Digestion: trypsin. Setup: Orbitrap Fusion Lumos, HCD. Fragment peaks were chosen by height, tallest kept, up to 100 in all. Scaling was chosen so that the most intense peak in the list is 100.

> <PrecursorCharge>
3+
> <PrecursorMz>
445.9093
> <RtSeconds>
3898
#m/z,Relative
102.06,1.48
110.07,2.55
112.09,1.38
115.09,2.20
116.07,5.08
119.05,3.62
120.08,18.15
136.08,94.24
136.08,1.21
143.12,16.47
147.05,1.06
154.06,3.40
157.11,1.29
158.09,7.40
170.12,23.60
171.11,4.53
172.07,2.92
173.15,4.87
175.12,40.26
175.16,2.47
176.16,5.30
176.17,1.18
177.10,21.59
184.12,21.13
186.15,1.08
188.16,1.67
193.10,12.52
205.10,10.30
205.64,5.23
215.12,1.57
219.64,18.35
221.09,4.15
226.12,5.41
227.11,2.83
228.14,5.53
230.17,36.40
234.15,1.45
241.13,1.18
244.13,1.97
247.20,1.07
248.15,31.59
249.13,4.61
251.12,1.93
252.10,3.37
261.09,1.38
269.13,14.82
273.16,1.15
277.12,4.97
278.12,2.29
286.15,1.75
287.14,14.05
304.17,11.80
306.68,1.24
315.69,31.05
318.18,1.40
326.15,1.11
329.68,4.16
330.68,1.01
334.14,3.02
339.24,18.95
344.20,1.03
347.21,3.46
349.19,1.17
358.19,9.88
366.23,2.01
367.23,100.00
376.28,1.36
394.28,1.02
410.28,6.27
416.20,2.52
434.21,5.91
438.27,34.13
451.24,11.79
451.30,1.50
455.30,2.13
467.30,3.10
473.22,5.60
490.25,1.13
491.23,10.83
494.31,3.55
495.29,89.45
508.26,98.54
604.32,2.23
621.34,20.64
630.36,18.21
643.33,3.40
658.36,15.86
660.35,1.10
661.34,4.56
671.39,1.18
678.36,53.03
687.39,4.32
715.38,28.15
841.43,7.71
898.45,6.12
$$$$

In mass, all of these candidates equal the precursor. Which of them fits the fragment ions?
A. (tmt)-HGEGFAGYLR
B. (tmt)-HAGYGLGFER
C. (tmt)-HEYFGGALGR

B: (tmt)-HAGYGLGFER.

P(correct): 0.99
Ion assignments:
175.12 → y1
304.17 → y2
451.24 → y3
226.12 → y3(2+)
508.26 → y4
621.34 → y5
678.36 → y6
841.43 → y7
898.45 → y8
367.23 → b1
184.12 → b1(2+)
438.27 → b2
219.64 → b2(2+)
495.29 → b3
248.15 → b3(2+)
658.36 → b4
329.68 → b4(2+)
715.38 → b5
358.19 → b5(2+)
157.11 → y1-H2O
158.09 → y1-NH3
286.15 → y2-H2O
287.14 → y2-NH3
434.21 → y3-NH3
490.25 → y4-H2O
491.23 → y4-NH3
604.32 → y5-NH3
660.35 → y6-H2O
661.34 → y6-NH3
330.68 → y6-H2O(2+)
349.19 → b5-H2O(2+)
339.24 → a1
410.28 → a2
467.30 → a3
630.36 → a4
687.39 → a5
143.12 → internal GL-CO
171.11 → internal GL
177.10 → internal GF-CO
193.10 → internal GY-CO
205.10 → internal GF
221.09 → internal GY
228.14 → internal GLG
249.13 → internal FE-CO
277.12 → internal FE
278.12 → internal GYG
318.18 → internal LGF
334.14 → internal GFE
102.06 → imm. E
110.07 → imm. H
112.09 → imm. R-NH3
120.08 → imm. F
136.08 → imm. Y
230.17 → tag ion